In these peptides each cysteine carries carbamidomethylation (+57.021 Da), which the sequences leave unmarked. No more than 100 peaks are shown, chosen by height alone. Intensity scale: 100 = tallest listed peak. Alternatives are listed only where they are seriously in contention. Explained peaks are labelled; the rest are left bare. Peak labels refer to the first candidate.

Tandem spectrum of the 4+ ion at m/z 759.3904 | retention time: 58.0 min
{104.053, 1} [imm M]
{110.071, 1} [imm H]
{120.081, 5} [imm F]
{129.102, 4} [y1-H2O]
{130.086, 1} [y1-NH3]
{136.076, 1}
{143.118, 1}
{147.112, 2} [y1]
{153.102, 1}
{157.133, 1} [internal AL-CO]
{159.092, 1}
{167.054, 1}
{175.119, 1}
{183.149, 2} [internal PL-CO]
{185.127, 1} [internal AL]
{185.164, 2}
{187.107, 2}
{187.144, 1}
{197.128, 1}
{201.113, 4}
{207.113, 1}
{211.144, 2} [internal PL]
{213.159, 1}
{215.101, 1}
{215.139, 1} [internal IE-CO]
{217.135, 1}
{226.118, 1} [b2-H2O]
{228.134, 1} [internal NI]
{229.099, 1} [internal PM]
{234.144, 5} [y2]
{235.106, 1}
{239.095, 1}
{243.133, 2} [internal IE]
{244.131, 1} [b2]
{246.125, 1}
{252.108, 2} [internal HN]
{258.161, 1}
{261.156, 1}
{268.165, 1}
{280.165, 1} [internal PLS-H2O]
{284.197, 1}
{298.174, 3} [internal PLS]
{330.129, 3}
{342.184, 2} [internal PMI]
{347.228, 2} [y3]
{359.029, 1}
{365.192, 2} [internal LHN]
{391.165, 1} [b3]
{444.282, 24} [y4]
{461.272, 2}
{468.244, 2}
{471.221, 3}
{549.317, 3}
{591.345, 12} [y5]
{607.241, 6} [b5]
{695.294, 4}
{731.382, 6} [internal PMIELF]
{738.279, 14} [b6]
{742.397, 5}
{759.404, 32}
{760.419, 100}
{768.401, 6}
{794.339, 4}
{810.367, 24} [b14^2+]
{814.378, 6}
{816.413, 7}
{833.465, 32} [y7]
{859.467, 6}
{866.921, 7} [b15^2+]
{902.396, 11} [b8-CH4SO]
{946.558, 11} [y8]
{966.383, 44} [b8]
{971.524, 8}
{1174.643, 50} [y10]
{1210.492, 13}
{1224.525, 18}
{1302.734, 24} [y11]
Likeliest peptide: KDM(ox)TDMLDFAALHNIKPMIELFPLSK
Probability: 0.98
Molecular formula: C137H220N32O39S3; Theoretical neutral mass: 3033.5378 Da; Mass error: -1.7 ppm; Intensity explained: 56%; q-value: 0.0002; Protein: Alcohol dehydrogenase-like C-terminal domain-containing protein (PPAR00522_LOCUS15429, A0A7S0V6N0); Protein positions: 113-138; Stretches of unproven order: K1-D2, T4-D5, L7-D8, F9-N14, P17-M18, E20-L21

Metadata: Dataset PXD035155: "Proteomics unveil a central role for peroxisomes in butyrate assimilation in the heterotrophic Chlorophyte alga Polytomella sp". Species: Polytomella sp. SAG 198.80. Sample details: strain: SAG 198.80; material: cells; medium: HBP medium with butyrate (1 gC/L); time: exponential growth phase. Protein digestion was performed with trypsin. MS/MS acquired on Q Exactive HF.